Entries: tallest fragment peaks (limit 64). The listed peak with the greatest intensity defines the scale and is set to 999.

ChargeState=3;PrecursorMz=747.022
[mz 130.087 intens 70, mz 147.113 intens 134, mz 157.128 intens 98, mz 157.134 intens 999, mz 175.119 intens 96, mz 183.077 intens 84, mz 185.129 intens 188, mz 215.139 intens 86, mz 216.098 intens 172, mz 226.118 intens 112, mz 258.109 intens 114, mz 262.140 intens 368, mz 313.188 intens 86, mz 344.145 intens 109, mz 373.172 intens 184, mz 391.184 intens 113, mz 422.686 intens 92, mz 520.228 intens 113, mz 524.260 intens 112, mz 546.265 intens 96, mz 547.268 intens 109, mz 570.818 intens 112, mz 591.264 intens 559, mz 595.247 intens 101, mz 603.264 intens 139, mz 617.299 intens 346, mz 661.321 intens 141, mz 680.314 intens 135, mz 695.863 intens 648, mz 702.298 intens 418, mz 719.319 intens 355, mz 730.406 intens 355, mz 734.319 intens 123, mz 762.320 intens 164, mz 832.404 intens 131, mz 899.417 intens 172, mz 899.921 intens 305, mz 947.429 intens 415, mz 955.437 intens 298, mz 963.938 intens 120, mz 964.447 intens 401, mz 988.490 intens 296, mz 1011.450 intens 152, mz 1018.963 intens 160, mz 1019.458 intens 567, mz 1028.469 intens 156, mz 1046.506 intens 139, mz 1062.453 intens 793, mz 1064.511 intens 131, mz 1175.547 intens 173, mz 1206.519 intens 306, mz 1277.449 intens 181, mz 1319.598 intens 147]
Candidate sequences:
- ALQEAH[Carbamidomethyl]QQTLDDLQAEEDK - 0.70
Fragment annotation:
ion	m/z
y1 +K	147.113
y2 +D	262.140
y3 +E	391.184
y4 +E	520.228
y5 +A	591.264
y6 +Q	719.319
y7 +L	832.404
y8 +D	947.429
y9 +D	1062.453
y10 +L	1175.547
y15 2+	899.417
y16 2+ +E	963.938
b2 +AL	185.129
b3 +Q	313.188
b9	1064.511
y1-NH3	130.087
y3-H2O	373.172
y6-NH3	702.298
y16-NH3 2+	955.437
y17-H2O 2+	1018.963
y17-NH3 2+	1019.458
b9-H2O	1046.506
a2	157.134
internal TL	215.139
internal QE	258.109
internal LDD	344.145
y15 2+ M+1	899.921

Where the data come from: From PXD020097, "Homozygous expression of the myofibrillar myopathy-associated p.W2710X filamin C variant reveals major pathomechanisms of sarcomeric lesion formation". organism=Mus musculus. Conditions of this sample: material: soleus muscle fiber sarcoplasm, laser-microdissected; extract: tryptic digest. Cleaved with trypsin. Source instrument: Q Exactive.